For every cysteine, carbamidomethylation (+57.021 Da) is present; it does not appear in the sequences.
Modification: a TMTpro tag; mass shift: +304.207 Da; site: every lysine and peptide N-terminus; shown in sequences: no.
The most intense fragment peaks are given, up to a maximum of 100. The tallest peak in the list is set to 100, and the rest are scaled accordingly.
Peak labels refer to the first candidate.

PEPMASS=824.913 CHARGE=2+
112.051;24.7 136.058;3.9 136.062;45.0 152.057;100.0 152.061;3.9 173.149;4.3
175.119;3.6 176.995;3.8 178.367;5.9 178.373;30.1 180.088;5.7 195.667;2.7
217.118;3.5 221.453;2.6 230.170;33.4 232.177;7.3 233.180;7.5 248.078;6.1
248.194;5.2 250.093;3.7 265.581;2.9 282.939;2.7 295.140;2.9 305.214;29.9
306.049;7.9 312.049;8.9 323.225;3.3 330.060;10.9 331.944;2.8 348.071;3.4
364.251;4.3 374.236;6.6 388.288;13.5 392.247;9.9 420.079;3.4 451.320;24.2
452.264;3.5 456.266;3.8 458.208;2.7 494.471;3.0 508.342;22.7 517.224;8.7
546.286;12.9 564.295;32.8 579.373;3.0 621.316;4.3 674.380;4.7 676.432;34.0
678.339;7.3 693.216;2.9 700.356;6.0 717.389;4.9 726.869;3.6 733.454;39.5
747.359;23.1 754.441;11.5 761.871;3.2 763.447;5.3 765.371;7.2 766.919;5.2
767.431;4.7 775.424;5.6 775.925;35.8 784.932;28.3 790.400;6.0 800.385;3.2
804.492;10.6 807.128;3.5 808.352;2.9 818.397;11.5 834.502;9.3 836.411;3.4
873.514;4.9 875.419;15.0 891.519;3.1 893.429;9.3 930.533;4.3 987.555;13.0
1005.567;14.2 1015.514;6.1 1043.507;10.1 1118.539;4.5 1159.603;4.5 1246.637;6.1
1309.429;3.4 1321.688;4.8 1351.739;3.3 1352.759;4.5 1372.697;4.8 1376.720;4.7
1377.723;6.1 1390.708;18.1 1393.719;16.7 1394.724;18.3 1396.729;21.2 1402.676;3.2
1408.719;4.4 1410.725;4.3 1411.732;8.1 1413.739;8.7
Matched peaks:
  451.320 y(1)
  508.342 y(2)
  579.373 y(3)
  676.432 y(4)
  733.454 y(5)
  804.492 y(6)
  392.247 b(1)
  564.295 b(3)
  621.316 b(4)
  678.339 b(5)
  873.514 y(7)-H3PO4
  930.533 y(8)-H3PO4
  987.555 y(9)-H3PO4
  1159.603 y(11)-H3PO4
  546.286 b(3)-H2O
  747.359 b(6)-H3PO4
  818.397 b(7)-H3PO4
  875.419 b(8)-H3PO4
  1043.507 b(10)-H3PO4
  364.251 a(1)
  775.925 precursor-H3PO4++
  305.214 cleaved tag
Likeliest peptide: SGDGGS(ph)AGPAGK
P(correct): 99%
Mods: phosphorylation on S6; Monoisotopic mass: 1647.8115 Da; Intensity explained: 34%; Bond coverage: 10 of 11; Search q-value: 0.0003; Protein: Protein CDV3 (Cdv3, Q4VAA2); Position in protein: 90-101; Organism: Mus musculus; Measured neutral mass: 1647.811 Da; Residues the ladder does not order: G2-D3

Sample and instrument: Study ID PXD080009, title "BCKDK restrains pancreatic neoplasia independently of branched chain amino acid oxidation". The sample was prepared from Mus musculus. Sample conditions: material: pancreas tissue; extract: phosphopeptide enrichment (Fe-NTA). Peptides were produced with trypsin as the protease. For these measurements the instrument was Orbitrap Fusion Lumos and fragmentation was done by HCD.